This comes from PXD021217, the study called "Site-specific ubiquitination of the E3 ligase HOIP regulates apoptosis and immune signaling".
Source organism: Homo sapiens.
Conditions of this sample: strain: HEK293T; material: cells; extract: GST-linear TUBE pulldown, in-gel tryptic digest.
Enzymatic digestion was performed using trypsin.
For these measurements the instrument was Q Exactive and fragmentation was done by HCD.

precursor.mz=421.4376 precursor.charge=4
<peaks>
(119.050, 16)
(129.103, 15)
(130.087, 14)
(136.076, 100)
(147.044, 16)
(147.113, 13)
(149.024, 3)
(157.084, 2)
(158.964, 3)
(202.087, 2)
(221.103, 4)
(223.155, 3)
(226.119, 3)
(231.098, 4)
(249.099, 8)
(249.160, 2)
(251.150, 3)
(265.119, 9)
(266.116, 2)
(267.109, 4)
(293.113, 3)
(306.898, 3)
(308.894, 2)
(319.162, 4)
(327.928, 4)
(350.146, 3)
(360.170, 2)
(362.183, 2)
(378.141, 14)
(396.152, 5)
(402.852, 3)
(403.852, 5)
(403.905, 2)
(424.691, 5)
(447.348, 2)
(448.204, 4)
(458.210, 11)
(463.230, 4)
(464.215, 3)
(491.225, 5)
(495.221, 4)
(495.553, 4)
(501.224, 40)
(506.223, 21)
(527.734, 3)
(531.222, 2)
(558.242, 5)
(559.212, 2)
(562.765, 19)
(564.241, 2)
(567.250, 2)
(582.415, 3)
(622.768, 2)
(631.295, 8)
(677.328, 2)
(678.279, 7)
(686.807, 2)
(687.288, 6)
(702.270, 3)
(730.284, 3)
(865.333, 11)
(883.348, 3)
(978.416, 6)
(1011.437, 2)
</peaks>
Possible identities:
#1 YEEHLYERDEGDK: near certain, 99%
Elemental formula: C72H103N19O28 | Calculated monoisotopic mass: 1681.7220 Da | Mass error: -0.4 ppm | Explained intensity: 56% | Backbone bonds with an ion: 9 of 12 | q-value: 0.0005 | Taxon: Schistosoma japonicum | Neutral mass: 1681.721 Da | Order not fixed by the main ion series: Y1-E2, R8-D9, G11-D12
Fragment annotation:
ion	m/z
y1	147.113
y3	319.162
y4	448.204
y6^2	360.170
y7^2	424.691
y8	1011.437
y8^2	506.223
y9^2	562.765
y10^2	631.295
y11^3	464.215
b2	293.113
b4	559.212
y1-H2O	129.103
y1-NH3	130.087
y11-H2O^2	686.807
a2	265.119
a4	531.222
internal HL-CO	223.155
internal EH-H2O	249.099
internal HL	251.150
internal EH	267.109
internal EEH-H2O	378.141
internal EEH	396.152
internal YERD	564.241
Y immonium	136.076